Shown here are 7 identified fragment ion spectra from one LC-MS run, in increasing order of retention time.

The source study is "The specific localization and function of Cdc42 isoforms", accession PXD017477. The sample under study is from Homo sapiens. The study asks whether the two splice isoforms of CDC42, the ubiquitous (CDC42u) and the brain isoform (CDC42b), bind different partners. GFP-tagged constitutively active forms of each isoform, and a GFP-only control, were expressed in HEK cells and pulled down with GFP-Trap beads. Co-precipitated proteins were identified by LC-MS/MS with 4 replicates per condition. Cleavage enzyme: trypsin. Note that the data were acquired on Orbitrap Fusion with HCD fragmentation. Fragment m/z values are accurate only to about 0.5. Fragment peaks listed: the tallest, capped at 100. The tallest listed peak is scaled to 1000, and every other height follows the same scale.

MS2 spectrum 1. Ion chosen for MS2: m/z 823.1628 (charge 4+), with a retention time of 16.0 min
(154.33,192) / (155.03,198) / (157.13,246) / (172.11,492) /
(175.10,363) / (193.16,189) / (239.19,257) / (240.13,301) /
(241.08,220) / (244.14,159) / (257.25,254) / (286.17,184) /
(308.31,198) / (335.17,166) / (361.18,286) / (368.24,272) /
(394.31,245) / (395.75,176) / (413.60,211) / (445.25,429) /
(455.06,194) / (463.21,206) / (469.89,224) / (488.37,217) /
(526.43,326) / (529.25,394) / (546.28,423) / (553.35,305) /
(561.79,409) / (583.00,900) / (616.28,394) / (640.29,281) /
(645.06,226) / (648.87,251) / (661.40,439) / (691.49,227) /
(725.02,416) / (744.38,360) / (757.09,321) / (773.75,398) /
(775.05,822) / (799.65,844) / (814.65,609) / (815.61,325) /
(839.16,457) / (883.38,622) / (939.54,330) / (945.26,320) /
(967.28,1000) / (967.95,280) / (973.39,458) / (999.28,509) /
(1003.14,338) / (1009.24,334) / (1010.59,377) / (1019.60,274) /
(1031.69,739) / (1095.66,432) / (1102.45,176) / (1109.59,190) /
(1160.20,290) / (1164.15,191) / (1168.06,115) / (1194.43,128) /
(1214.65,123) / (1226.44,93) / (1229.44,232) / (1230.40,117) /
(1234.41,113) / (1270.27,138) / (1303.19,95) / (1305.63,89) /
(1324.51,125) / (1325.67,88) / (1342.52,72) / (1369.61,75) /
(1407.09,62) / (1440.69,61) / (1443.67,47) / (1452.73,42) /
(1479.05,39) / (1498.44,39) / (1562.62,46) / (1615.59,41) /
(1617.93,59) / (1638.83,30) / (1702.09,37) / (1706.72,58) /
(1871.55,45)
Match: RRQQQQLLIQQQQQQQQQQTQQNHMS, 0.99
Bonds covered: 14 of 25
Observed mass: 3288.622 Da
Matched peaks: {"157.13": "b2++", "413.60": "b6++", "469.89": "b7++", "488.37": "y4", "526.43": "b8++", "583.00": "b9++", "616.28": "y5", "645.06": "b15+++", "744.38": "y6", "775.05": "b12++", "839.16": "b13++", "967.28": "b15++", "973.39": "y8", "999.28": "y16++", "1229.44": "y10", "1230.40": "y10 M+1"}

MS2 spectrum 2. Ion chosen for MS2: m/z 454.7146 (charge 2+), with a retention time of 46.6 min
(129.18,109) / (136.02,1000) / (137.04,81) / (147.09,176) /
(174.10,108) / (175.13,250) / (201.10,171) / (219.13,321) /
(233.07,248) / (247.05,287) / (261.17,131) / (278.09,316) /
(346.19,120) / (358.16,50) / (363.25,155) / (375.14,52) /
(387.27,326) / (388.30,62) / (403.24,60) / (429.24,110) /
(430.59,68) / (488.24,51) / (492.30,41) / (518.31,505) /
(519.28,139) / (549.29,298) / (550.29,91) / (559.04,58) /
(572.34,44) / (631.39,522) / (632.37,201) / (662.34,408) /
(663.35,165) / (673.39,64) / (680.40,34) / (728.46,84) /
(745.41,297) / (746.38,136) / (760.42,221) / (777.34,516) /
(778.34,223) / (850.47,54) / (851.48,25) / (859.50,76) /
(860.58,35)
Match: MDLGECLK, 0.90
Observed mass: 907.415 Da
Matched peaks: {"129.18": "y1-H2O", "147.09": "y1", "219.13": "a2", "247.05": "b2", "346.19": "y3-NH3", "363.25": "y3", "492.30": "y4", "549.29": "y5", "550.29": "y5 M+1", "662.34": "y6", "663.35": "y6 M+1", "760.42": "y7-NH3", "777.34": "y7", "778.34": "y7 M+1"}

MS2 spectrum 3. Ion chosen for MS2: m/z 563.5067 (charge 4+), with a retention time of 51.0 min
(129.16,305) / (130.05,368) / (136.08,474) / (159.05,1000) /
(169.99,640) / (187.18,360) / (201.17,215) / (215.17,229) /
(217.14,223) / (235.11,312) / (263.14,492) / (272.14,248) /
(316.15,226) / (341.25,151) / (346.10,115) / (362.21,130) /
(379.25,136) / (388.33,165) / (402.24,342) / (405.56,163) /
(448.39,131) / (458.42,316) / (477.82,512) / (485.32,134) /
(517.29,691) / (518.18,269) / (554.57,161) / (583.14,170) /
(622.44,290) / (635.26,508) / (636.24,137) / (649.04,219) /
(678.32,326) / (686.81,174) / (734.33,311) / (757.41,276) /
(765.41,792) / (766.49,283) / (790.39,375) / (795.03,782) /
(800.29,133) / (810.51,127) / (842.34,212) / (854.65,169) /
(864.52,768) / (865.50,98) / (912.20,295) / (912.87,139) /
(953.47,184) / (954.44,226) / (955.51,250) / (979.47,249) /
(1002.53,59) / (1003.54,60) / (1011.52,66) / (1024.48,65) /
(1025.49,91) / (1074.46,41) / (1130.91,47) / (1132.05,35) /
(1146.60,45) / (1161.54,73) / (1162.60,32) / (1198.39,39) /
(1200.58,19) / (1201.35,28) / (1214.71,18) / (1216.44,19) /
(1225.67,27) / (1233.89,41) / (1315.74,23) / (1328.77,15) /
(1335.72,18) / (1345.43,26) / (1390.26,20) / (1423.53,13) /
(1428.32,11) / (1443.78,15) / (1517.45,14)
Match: WELDDSSEKHAYSWDINR, 0.99
Bonds covered: 9 of 17
Observed mass: 2249.998 Da
Matched peaks: {"136.08": "immonium Y", "159.05": "immonium W", "215.17": "b3++", "272.14": "y2-NH3", "316.15": "b2", "402.24": "y3", "517.29": "y4", "518.18": "y4 M+1", "790.39": "y6", "854.65": "y14++", "912.20": "y15++", "953.47": "y7", "1024.48": "y8", "1161.54": "y9", "1162.60": "y9 M+1"}

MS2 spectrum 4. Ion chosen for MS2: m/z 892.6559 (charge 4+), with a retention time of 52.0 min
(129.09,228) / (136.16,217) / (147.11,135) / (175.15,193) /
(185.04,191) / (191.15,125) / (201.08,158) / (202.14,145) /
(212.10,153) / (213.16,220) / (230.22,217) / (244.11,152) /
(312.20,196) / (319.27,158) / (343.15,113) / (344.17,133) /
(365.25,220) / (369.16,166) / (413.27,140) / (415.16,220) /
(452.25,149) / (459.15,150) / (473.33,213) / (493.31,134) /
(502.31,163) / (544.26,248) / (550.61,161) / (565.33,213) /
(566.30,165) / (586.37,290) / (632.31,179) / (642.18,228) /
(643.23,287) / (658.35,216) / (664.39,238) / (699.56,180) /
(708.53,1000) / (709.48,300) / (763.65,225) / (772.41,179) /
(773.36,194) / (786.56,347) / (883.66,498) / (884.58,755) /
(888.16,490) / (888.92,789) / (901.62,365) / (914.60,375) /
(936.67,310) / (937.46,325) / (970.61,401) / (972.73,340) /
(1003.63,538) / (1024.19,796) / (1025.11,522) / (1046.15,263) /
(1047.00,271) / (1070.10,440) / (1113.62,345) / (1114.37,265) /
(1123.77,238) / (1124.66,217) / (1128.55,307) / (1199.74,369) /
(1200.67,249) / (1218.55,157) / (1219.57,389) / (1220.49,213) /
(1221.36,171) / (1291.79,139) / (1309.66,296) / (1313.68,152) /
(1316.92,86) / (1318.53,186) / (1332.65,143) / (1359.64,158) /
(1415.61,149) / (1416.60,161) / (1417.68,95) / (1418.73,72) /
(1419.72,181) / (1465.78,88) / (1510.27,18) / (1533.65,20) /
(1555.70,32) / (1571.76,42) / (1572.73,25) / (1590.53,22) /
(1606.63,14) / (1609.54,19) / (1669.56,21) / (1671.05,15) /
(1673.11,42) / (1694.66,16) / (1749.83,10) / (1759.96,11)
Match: QTMAEVFEKEQSICAAEEQPAEDGQGETNKNR, 0.90
Observed mass: 3566.594 Da
Matched peaks: {"175.15": "y1", "212.10": "b2-H2O", "213.16": "b2-NH3", "230.22": "b2", "343.15": "b3-H2O", "344.17": "b3-NH3", "415.16": "b4-NH3", "502.31": "y9++", "544.26": "b5-NH3", "632.31": "y5", "708.53": "y13++", "772.41": "y14++", "883.66": "b16++", "888.16": "parent-H2O++++", "901.62": "y16++", "972.73": "y18++", "1003.63": "y9", "1024.19": "y19++", "1070.10": "y29+++", "1113.62": "y30+++", "1316.92": "y24++", "1318.53": "y12", "1415.61": "y13", "1416.60": "y13 M+1", "1669.56": "y30++"}

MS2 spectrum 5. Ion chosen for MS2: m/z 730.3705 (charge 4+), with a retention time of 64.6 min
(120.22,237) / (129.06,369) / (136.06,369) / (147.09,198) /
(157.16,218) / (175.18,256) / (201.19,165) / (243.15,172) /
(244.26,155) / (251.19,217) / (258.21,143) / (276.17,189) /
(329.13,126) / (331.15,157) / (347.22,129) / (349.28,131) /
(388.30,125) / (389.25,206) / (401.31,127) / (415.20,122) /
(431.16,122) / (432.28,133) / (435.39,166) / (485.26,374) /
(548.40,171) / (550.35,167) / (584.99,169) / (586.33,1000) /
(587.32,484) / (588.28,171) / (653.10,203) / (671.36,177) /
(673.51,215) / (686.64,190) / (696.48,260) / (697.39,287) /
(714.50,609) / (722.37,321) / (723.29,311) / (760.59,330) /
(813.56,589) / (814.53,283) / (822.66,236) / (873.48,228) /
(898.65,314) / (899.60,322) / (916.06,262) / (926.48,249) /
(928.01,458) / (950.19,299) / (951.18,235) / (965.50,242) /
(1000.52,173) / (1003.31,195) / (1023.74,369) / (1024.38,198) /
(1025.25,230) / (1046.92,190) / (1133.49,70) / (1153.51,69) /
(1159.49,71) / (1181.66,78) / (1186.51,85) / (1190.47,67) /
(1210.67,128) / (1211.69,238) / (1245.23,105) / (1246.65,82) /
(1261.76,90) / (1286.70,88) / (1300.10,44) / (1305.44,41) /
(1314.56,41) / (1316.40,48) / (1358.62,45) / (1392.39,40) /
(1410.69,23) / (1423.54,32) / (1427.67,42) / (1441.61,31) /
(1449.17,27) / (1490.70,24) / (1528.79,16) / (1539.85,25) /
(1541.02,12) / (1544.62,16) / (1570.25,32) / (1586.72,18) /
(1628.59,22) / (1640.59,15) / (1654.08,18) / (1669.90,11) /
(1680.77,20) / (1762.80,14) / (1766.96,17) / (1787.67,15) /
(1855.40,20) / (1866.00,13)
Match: KFIQENIFGICPHMTEDNKDLIQGK, 0.90
Observed mass: 2917.453 Da
Matched peaks: {"120.22": "immonium F", "129.06": "y1-H2O", "147.09": "y1", "258.21": "b2-H2O", "276.17": "b2", "389.25": "b3", "401.31": "y7++", "673.51": "y6", "760.59": "b6", "813.56": "y14++", "873.48": "b7", "950.19": "y17++", "1023.74": "y18++", "1159.49": "y10", "1190.47": "b10", "1358.62": "b23++", "1528.79": "y13"}

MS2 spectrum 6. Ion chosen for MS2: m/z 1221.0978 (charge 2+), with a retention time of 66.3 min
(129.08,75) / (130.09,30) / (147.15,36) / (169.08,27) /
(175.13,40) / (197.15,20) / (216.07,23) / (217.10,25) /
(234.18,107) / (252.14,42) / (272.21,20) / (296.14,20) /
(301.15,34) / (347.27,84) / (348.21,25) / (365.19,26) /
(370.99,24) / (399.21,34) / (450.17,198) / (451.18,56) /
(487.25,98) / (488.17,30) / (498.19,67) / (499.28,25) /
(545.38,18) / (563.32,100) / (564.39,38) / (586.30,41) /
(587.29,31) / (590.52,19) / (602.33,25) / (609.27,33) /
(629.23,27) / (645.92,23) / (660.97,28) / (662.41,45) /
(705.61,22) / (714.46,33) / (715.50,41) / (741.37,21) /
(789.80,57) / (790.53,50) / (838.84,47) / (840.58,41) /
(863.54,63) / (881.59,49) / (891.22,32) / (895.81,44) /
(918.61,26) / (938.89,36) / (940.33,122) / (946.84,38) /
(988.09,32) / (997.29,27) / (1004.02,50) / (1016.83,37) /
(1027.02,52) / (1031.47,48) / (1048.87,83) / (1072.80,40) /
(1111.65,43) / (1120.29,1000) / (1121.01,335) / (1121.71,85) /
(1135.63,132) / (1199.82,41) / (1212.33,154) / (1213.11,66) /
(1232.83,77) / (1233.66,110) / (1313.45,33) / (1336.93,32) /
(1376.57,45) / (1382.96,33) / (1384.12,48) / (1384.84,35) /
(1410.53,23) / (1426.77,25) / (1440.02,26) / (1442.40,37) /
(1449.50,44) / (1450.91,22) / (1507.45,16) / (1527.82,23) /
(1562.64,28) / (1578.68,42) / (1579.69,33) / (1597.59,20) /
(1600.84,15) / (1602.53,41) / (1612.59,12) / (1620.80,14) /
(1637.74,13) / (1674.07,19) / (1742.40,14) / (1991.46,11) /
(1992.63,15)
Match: SDPVVSYRETVSEESNVLCLSK, 0.90
Observed mass: 2440.181 Da
Matched peaks: {"129.08": "y1-H2O", "147.15": "y1", "175.13": "a2", "217.10": "y2-NH3", "234.18": "y2", "272.21": "a3", "347.27": "y3", "399.21": "b4", "450.17": "y4", "451.18": "y4 M+1", "498.19": "b5", "499.28": "b5 M+1", "545.38": "y5-H2O", "563.32": "y5", "564.39": "y5 M+1", "662.41": "y6", "863.54": "y8", "940.33": "b17++", "1120.29": "y20++", "1121.71": "y10", "1212.33": "parent-H2O++", "1233.66": "b11", "1578.68": "b14", "1579.69": "b14 M+1"}

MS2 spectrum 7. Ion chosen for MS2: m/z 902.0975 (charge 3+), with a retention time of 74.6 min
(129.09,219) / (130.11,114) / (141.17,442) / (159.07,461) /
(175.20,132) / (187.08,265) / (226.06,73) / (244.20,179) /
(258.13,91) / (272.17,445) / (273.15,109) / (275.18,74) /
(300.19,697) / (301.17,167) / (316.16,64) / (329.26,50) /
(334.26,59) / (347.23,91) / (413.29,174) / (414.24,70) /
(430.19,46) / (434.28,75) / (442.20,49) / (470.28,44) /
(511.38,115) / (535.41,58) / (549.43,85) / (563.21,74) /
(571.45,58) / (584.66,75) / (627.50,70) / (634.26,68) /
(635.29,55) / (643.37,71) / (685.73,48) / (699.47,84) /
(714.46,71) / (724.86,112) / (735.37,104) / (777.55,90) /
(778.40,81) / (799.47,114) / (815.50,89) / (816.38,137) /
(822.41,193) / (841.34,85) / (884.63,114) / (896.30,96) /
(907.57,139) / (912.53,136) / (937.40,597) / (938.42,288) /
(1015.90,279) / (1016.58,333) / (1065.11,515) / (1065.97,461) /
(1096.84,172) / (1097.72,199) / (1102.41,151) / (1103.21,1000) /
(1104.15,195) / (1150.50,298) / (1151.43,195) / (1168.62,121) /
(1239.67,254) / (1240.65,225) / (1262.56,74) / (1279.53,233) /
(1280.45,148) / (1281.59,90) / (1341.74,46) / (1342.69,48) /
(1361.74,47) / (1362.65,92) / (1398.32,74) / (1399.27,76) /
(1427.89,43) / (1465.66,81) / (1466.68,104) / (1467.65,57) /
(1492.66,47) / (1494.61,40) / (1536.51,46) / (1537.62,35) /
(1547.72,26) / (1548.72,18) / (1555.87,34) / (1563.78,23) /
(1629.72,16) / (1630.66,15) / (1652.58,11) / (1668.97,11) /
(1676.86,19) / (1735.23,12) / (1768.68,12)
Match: LKEVDDVLGGAAAWENVDSTAESCPK, 0.90
Observed mass: 2703.271 Da
Matched peaks: {"129.09": "y1-H2O", "159.07": "immonium W", "244.20": "y2", "329.26": "y3-H2O", "347.23": "y3", "434.28": "y4", "470.28": "b4", "549.43": "b11++", "563.21": "y5", "634.26": "y6", "735.37": "y7", "799.47": "b7", "822.41": "y8", "884.63": "b17++", "896.30": "parent-H2O+++", "912.53": "b8", "937.40": "y9", "938.42": "y9 M+1", "1097.72": "b11", "1150.50": "y11", "1151.43": "y11 M+1", "1168.62": "b12", "1239.67": "b13", "1240.65": "b13 M+1", "1262.56": "y12-NH3", "1279.53": "y12", "1280.45": "y12 M+1", "1465.66": "y13", "1668.97": "b16"}